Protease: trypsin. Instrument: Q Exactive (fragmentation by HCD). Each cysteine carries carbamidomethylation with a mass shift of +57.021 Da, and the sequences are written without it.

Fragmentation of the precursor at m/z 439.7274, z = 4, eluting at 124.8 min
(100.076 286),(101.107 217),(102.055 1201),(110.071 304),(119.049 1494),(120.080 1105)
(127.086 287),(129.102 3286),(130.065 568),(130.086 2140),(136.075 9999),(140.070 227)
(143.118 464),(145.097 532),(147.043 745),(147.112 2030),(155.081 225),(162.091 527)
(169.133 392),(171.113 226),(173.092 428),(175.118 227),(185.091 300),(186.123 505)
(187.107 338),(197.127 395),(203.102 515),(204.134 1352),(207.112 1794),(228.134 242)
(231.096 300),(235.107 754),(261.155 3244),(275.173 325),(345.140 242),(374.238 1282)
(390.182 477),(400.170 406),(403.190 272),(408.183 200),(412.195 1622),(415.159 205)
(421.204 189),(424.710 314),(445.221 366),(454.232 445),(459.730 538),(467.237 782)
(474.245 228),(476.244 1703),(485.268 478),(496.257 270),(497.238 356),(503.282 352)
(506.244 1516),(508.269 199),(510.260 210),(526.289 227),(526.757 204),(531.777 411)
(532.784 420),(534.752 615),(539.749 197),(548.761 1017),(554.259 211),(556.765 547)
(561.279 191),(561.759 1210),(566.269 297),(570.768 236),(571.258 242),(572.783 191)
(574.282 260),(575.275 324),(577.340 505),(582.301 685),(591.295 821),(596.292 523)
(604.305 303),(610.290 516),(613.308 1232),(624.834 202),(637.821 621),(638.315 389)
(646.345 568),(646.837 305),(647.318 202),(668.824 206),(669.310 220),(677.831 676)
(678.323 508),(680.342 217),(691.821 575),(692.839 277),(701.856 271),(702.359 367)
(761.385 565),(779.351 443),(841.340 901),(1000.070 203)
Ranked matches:
1. YATENIIPVTLELGGK plus a potassium ion in place of a proton (+37.956 Da), site not determined 0.90
Peak labels: 136.075 = imm Y, 129.102 = y1-H2O, 261.155 = y3, 130.086 = y1-NH3, 147.112 = y1, 207.112 = a2, 476.244 = y9(2+), 204.134 = y2, 374.238 = y4, 102.055 = imm E, 467.237 = y9-H2O(2+), 235.107 = b2, 186.123 = y2-H2O, 532.784 = y10(2+), 702.359 = y13-NH3(2+), 187.107 = y2-NH3, 345.140 = TEN internal, 228.134 = LGG internal, 101.107 = imm K